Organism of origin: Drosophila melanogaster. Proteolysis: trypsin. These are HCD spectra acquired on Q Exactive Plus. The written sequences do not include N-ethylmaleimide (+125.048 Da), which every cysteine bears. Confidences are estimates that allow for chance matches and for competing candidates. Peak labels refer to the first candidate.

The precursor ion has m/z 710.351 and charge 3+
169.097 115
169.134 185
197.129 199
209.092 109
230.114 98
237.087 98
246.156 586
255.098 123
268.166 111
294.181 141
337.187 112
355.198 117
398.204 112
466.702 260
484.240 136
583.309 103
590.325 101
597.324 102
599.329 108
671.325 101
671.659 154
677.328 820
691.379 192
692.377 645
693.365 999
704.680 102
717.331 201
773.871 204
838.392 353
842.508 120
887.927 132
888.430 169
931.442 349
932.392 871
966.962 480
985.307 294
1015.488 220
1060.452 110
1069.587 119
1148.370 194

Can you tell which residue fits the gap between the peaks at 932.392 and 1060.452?
Delta = 128.060; match: glutamine (Q) (residue mass 128.059).

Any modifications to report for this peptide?
Yes, this peptide has deamidation on N18.

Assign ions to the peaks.
246.156 y2+ +AR, 932.392 y8+, 466.702 y8++, 1060.452 y9+ +Q, 717.331 y13++, 773.871 y14++ +I, 838.392 y15++ +E, 887.927 y16++ +V, 931.442 y17++ +S, 966.962 y18++ +A, 1015.488 y19++ +P, 677.328 y19+++, 197.129 b2+ +VP, 268.166 b3+ +A, 355.198 b4+ +S, 583.309 b6+ +VE, 1069.587 b11+, 599.329 b12++ +Q, 337.187 b4-H2O+, 590.325 b12-H2O++, 169.134 a2+, 704.680 precursor-NH3+++, 169.097 internal PA, 484.240 internal PASVE, 597.324 internal PASVEI, 888.430 y16++ M+1

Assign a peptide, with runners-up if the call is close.
VPASVEITGSKQPEEDTN(deam)AR
Conf.: 0.98